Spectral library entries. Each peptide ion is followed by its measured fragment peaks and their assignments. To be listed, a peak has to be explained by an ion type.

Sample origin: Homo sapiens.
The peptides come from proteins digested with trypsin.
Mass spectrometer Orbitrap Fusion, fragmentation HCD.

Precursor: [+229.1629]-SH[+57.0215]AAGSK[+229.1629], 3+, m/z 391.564
230.170 38 intact tag
256.144 100 b2²⁺
291.662 10 b3²⁺
317.201 8 b1
327.182 6 b4²⁺
376.276 10 y1
463.302 10 y2
520.327 17 y3
591.366 17 y4
662.408 7 y5
Est. probability: 0.90

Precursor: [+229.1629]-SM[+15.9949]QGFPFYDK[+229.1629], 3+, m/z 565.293
120.080 100 immonium F
136.075 22 immonium Y
217.133 46 int FP-CO
230.170 46 intact tag
245.128 16 int FP
289.206 4 a1
317.202 12 b1
376.275 65 y1
400.238 3 b2-CH4SO
464.238 19 b2
491.301 39 y2
585.316 33 b4-CH4SO
592.296 11 b3
649.316 41 b4
654.364 55 y3
732.388 12 b5-CH4SO
768.389 16 a5
796.381 22 b5
801.435 25 y4
847.436 5 p²⁺
898.483 25 y5
Est. probability: 0.99

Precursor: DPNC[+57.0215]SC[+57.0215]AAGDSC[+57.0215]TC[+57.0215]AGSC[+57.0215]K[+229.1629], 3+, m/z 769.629
133.043 47 immonium C(cam)
173.057 4 int GD
185.092 10 a2
204.080 9 int C[+57.0215]A-CO
212.103 11 int PN
213.087 7 b2
230.170 32 intact tag
232.075 8 int C[+57.0215]A
234.091 6 int C[+57.0215]T-CO
244.093 8 int AGD
248.071 8 int C[+57.0215]S
260.087 5 int GDS
262.085 6 int C[+57.0215]T
268.658 6 y2²⁺
275.082 4 int NC[+57.0215]
289.097 4 int C[+57.0215]AG
309.118 4 b3-H2O
327.130 8 b3
331.123 6 int AGDS
331.678 6 y4-H2O²⁺
372.134 11 int PNC[+57.0215]
376.275 47 y1
390.145 4 int SC[+57.0215]AA
459.165 9 a4
487.159 13 b4
536.305 43 y2
556.182 5 b5-H2O
574.191 8 b5
619.196 4 int PNC[+57.0215]SC[+57.0215]
623.338 33 y3
662.352 8 y4-H2O
680.359 100 y4
716.218 6 b6-H2O
733.393 5 y5-H2O
734.223 13 b6
751.396 48 y5
788.236 5 b7-NH3
805.261 30 b7
859.272 4 b8-NH3
876.294 21 b8
911.424 25 y6
933.313 7 b9
1012.483 10 y7
1048.335 5 b10
1135.373 7 b11
Est. probability: 0.99

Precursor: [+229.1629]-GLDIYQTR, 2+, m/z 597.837
136.075 60 immonium Y
158.092 18 y1-NH3
175.119 51 y1
229.120 3 int LD
230.170 35 intact tag
259.140 12 y2-NH3
259.195 4 a1
276.167 6 y2
287.191 13 b1
292.129 6 int YQ
372.279 6 a2
387.198 6 y3-NH3
400.273 7 b2
404.226 3 y3
515.302 100 b3
550.256 5 y4-NH3
567.291 9 y4
588.834 5 p-H2O²⁺
628.386 55 b4
663.343 3 y5-NH3
680.371 46 y5
763.452 11 a5
791.451 29 b5
795.400 10 y6
891.507 6 a6
908.486 3 y7
919.507 11 b6
Est. probability: 0.99

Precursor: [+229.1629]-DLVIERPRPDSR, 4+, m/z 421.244
158.092 5 y1-NH3
175.118 14 y1
230.171 5 intact tag
237.618 4 y4²⁺
243.134 3 y6³⁺
245.124 5 y2-NH3
254.162 3 int RP
262.151 100 y2
295.167 9 y7³⁺
345.196 65 b1
355.684 5 y6-NH3²⁺
364.197 11 y6²⁺
377.179 4 y3
403.582 7 b8³⁺
430.285 20 a2
433.729 8 y7-NH3²⁺
446.592 17 y11³⁺
458.281 78 b2
474.225 8 y4
498.252 23 y8-NH3²⁺
529.351 6 a3
554.795 41 y9-NH3²⁺
557.349 34 b3
563.308 6 y9²⁺
604.335 9 y10-NH3²⁺
612.840 3 y10²⁺
660.870 3 y11-NH3²⁺
661.369 4 y11-NH3²⁺+i
670.426 4 b4
710.359 7 y6-NH3
Est. probability: 0.99